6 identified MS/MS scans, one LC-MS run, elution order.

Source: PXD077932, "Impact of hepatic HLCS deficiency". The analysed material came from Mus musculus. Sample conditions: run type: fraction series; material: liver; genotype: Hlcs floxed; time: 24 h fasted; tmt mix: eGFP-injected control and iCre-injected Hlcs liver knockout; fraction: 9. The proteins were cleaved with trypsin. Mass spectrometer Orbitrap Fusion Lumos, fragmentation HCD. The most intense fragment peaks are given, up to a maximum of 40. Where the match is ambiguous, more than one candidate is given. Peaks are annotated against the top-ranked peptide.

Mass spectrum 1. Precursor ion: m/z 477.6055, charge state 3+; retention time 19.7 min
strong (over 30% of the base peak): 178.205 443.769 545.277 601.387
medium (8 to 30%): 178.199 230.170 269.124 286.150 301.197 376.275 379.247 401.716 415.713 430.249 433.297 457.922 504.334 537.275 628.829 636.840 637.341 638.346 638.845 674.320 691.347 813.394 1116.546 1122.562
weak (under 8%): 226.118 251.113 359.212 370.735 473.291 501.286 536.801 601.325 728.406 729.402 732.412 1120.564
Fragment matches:
y_1 376.275
y_2 433.297
y_3 504.334
y_4 601.387
y_4++ 301.197
y_5++ 379.247
y_6++ 443.769
y_7++ 501.286
y_8++ 536.801
b_1 359.212
b_2 430.249
b_3 545.277
b_4 674.320
b_5++ 415.713
y_5-NH3++ 370.735
b_5-NH3 813.394
internal PAG 226.118
internal ER 286.150
cleaved tag 230.170
First choice: [+229.1629]-EADERPAGK[+229.1629], probability 0.99
PTMs: a TMT 6/10/11-plex tag on the N-terminus and a TMT 6/10/11-plex tag on K9 | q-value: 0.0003

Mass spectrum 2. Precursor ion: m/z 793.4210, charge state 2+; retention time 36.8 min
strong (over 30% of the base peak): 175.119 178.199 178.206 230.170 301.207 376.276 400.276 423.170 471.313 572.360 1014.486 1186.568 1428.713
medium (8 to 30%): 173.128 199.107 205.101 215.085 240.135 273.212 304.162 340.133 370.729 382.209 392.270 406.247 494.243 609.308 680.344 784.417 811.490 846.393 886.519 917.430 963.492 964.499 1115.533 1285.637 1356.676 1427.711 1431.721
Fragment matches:
y_1 175.119
y_2 304.162
y_8 846.393
y_9 917.430
y_10 1014.486
y_11 1115.533
y_12 1186.568
y_13 1285.637
b_1 301.207
b_2 400.276
b_3 471.313
b_4 572.360
b_7 811.490
a_1 273.212
p-H2O++ 784.417
internal TP 199.107
internal PAA 240.135
internal PAAAA 382.209
cleaved tag 230.170
First choice: [+229.1629]-AVATPAAAAAEEER, probability 0.99
PTMs: a TMT 6/10/11-plex tag on the N-terminus | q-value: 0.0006

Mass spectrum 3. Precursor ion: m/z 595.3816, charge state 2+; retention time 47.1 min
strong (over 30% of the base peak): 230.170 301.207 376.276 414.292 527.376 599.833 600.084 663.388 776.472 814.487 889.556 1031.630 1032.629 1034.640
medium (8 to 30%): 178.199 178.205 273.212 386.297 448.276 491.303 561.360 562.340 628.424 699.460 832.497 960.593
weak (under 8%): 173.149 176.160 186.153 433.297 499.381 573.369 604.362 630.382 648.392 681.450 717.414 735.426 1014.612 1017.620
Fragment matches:
y_1 376.276
y_2 491.303
y_3 562.340
y_4 663.388
y_5 776.472
y_6 889.556
b_1 301.207
b_2 414.292
b_3 527.376
b_4 628.424
b_5 699.460
b_6 814.487
b_5-H2O 681.450
a_1 273.212
a_2 386.297
a_3 499.381
cleaved tag 230.170
First choice: [+229.1629]-AILTADK[+229.1629], probability 0.99
PTMs: a TMT 6/10/11-plex tag on the N-terminus and a TMT 6/10/11-plex tag on K7 | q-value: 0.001

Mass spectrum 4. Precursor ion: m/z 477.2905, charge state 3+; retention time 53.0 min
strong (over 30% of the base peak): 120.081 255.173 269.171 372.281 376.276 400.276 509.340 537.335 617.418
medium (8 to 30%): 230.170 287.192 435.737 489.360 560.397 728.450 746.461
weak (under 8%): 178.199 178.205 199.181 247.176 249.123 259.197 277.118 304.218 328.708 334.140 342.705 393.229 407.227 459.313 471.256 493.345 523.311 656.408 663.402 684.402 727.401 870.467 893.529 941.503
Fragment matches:
y_1 376.276
y_2 489.360
y_3 560.397
y_4 617.418
y_5 746.461
y_6 893.529
b_1 287.192
b_2 400.276
b_3 537.335
b_3++ 269.171
b_4 684.402
b_4++ 342.705
b_5++ 407.227
b_6 870.467
b_6++ 435.737
b_7 941.503
b_7++ 471.256
y_5-H2O 728.450
a_1 259.197
a_2 372.281
a_3 509.340
a_4 656.408
internal FE-CO 249.123
internal FE 277.118
internal FEG 334.140
imm F 120.081
cleaved tag 230.170
First choice: [+229.1629]-GLHFEGALK[+229.1629], probability 0.99
PTMs: a TMT 6/10/11-plex tag on the N-terminus and a TMT 6/10/11-plex tag on K9 | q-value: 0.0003

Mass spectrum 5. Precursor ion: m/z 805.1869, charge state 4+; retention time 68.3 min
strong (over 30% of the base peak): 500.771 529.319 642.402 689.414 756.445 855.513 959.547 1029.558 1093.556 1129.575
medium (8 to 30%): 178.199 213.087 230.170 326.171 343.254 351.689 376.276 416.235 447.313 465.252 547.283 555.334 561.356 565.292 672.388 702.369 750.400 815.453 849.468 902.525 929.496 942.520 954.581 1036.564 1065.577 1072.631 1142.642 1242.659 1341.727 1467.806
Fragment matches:
y_7 750.400
y_8 849.468
y_10 1093.556
y_10++ 547.283
b_2 416.235
b_3 529.319
b_4 642.402
b_5 756.445
b_6 855.513
b_7 954.581
y_10-CH4SO 1029.558
y_11-CH4SO 1142.642
y_14-CH4SO 1467.806
internal PDI 326.171
cleaved tag 230.170
First choice: [+229.1629]-ADIINVVNGPITYSPDILPM[+15.9949]VGPHQGVR, probability 0.90
PTMs: a TMT 6/10/11-plex tag on the N-terminus and oxidation on M20 | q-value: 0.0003

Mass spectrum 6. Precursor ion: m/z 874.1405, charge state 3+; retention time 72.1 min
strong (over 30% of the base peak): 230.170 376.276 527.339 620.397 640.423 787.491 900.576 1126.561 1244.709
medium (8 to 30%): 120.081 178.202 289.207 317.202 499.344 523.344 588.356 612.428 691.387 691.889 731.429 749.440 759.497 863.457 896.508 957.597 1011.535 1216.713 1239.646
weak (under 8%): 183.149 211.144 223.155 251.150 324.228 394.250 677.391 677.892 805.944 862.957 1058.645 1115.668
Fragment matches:
y_1 376.276
y_2 523.344
y_3 620.397
y_4 749.440
y_5 896.508
y_6 1011.535
y_7 1126.561
y_8 1239.646
b_1 317.202
b_3 527.339
b_4 640.423
b_5 787.491
b_6 900.576
b_7 957.597
b_8 1058.645
b_9 1115.668
b_10 1244.709
b_11++ 691.387
b_14++ 862.957
y_4-H2O 731.429
a_1 289.207
a_3 499.344
a_4 612.428
a_5 759.497
a_10 1216.713
internal PI-CO 183.149
internal PI 211.144
internal HI-CO 223.155
internal HI 251.150
internal PII 324.228
imm F 120.081
cleaved tag 230.170
b_11++ M+1 691.889
b_14++ M+1 863.457
First choice: [+229.1629]-SPIIFIGTGEHIDDFEPFK[+229.1629], probability 0.99
PTMs: a TMT 6/10/11-plex tag on the N-terminus and a TMT 6/10/11-plex tag on K19 | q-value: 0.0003